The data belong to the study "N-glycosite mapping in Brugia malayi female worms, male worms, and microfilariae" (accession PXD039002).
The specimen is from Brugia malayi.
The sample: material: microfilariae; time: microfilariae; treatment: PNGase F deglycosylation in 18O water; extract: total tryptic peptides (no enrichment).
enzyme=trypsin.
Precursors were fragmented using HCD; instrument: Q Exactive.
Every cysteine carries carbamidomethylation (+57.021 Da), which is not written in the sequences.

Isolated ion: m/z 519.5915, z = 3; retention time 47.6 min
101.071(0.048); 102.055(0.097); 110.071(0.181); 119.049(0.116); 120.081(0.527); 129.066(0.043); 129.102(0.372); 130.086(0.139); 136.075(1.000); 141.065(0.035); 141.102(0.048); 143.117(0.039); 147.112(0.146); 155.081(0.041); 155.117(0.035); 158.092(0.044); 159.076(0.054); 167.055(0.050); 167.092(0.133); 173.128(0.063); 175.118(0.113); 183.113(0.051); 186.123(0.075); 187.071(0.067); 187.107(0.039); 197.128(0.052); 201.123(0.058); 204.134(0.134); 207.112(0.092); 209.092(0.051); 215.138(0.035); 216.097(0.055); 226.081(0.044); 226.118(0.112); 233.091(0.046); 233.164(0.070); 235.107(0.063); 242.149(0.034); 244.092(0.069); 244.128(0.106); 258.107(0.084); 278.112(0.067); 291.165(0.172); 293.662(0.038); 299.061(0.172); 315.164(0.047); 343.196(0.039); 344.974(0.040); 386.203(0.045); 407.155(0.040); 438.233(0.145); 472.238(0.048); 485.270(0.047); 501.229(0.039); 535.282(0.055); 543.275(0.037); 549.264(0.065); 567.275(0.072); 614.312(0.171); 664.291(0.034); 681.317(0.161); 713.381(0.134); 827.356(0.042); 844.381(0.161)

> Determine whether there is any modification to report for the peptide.
No, there is none to report.

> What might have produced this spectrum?
IDKDAAVYNEFSGK, probability 0.99

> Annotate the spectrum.
102.055: E immonium, 120.081: F immonium, 129.102: y(1)-H2O, 130.086: y(1)-NH3, 136.075: Y immonium, 147.112: y(1), 159.076: int(DA-CO), 186.123: y(2)-H2O, 187.071: int(DA), 187.107: y(2)-NH3, 201.123: a(2), 204.134: y(2), 207.112: int(FS-CO), 216.097: int(NE-CO), 226.081: int(NE-H2O), 235.107: int(FS), 242.149: int(AAV), 244.092: int(NE), 244.128: int(DK), 258.107: int(DAA), 278.112: int(YN), 291.165: y(3), 315.164: int(KDA), 386.203: int(KDAA), 407.155: int(YNE), 438.233: y(4), 472.238: b(4), 543.275: b(5), 549.264: y(5)-H2O, 567.275: y(5), 614.312: b(6), 664.291: y(6)-NH3, 681.317: y(6), 713.381: b(7), 827.356: y(7)-NH3, 844.381: y(7)

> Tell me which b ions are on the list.
b4, b5, b6 and b7.

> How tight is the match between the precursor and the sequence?
Calc. m/z 519.5912, error +0.5 ppm.